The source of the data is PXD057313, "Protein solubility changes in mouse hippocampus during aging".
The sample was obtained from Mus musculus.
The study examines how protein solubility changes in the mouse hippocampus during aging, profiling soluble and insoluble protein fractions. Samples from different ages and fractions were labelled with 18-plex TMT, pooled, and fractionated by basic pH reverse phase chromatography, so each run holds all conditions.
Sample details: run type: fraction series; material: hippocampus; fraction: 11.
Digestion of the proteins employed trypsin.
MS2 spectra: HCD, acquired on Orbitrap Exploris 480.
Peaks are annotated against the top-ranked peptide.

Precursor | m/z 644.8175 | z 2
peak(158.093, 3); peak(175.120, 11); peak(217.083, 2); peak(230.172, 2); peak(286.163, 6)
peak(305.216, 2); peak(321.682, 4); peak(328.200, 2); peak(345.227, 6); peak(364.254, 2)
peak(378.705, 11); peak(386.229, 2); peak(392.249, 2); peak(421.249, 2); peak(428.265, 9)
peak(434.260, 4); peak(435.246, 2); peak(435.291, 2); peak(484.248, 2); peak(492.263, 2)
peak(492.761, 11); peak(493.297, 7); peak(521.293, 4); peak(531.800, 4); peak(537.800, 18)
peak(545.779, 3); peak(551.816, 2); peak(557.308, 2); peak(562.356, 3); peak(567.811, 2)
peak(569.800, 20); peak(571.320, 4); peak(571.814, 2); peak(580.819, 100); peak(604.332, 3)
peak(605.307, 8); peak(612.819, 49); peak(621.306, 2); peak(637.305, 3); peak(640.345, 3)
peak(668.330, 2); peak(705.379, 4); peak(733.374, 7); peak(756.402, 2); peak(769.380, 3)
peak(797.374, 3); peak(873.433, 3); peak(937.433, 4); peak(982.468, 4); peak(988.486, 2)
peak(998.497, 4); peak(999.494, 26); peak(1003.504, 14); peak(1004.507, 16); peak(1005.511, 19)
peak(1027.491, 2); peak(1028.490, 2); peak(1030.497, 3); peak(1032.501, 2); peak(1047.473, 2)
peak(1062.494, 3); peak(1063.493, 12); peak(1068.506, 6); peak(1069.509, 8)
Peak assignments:
y1 175.120
y3 345.227
y4 492.263
y5 621.306
b1 392.249
b2 521.293
b3 668.330
b4 797.374
y1-17 158.093
y3-17 328.200
y4-64 428.265
y5-64 557.308
b3-64 604.332
b4-64 733.374
b6-64 937.433
a1 364.254
a2 493.297
a4 769.380
precursor-64^2+ 612.819
intact tag 305.216
Possible sequences:
1. (+304.21)-SEM(+15.99)EM(+15.99)GLR, 0.90
Modified residues: a TMTpro tag on the N-terminus, oxidation on M3 and oxidation on M5 | Calculated mass: 1287.6124 Da | Error: +6.3 ppm | Cleavages seen: 6 of 7 | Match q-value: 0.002 | Protein match: Hexokinase-1 (Hk1, P17710) | Stretches of unproven order: G6-L7